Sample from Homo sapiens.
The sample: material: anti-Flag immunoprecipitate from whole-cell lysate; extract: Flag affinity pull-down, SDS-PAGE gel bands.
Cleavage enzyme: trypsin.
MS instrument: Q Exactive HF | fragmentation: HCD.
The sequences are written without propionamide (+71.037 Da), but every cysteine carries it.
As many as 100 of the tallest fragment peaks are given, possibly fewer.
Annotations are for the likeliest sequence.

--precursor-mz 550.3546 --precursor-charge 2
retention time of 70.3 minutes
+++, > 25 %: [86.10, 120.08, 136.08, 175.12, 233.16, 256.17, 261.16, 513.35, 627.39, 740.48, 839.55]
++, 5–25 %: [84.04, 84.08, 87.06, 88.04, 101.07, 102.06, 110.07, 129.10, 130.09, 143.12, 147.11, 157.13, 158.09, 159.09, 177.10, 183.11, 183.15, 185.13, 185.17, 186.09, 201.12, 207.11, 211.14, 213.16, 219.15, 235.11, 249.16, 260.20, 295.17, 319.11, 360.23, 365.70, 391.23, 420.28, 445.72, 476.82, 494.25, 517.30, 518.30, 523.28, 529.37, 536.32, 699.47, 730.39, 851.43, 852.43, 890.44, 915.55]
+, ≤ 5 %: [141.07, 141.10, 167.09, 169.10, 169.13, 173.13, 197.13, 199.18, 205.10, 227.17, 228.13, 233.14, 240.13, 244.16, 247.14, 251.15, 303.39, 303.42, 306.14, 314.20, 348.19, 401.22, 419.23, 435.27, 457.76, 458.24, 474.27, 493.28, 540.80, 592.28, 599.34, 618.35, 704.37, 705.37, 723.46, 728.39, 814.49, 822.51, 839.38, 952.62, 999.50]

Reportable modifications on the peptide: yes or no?
No, nothing to report.

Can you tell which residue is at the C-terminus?
Arginine, written R.

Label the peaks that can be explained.
| m/z | ion |
|---|---|
| 86.10 | L/I immonium |
| 120.08 | F immonium |
| 261.16 | b2 |
| 839.55 | y7 |
| 233.16 | a2 |
| 740.48 | y6 |
| 175.12 | y1 |
| 627.39 | y5 |
| 513.35 | y4 |
| 158.09 | y1-NH3 |
| 84.08 | K-NH3 immonium |
| 360.23 | b3 |
| 185.17 | LV-CO internal |
| 213.16 | LV internal |
| 183.15 | PI-CO internal |
| 420.28 | y7++ |
| 87.06 | N immonium |
| 211.14 | PI internal |
| 476.82 | y8++ |
| 822.51 | y7-NH3 |
| 952.62 | y8 |
| 314.20 | y5++ |
| 228.13 | LN internal |
| 723.46 | y6-NH3 |

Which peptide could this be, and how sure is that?
FLVLNPIKR
Confidence: very strong

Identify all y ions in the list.
y1, y4, y5, y6, y7 and y8.